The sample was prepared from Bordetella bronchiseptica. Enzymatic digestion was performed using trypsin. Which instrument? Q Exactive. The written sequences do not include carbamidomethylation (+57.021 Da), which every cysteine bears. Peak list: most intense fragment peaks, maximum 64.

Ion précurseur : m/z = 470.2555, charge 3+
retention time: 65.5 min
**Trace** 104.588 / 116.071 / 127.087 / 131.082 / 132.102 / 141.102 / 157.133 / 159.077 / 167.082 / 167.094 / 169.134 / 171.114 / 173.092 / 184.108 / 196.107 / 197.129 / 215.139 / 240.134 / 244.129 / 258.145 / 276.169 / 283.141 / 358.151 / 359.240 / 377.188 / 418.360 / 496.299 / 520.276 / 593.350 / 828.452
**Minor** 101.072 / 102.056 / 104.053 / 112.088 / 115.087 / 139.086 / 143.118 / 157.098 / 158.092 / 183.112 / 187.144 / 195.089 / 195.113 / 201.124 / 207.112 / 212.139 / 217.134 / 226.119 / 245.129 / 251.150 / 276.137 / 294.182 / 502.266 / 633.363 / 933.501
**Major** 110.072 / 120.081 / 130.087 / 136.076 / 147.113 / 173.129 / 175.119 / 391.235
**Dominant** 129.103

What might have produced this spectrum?
- M[Oxidation]KTVGDKLEPFK: 99%

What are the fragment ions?
imm E 102.056; imm M 104.053; imm F 120.081; y1-H2O 129.103; y1-NH3 130.087; y1 147.113; b2-CH4SO 212.139; int. TVG-H2O 240.134; int. TVG 258.145; b2 276.137; y2-H2O 276.169; y2 294.182; b3 377.188; y3 391.235; y4-H2O 502.266; y4 520.276; y5 633.363; y8 933.501

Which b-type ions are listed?
b2 and b3.

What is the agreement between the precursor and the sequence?
m/z (calc) = 470.2550; error = +1.1 ppm.

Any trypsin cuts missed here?
2 skipped, after K2 and K7.

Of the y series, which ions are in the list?
y1, y2, y3, y4, y5 and y8.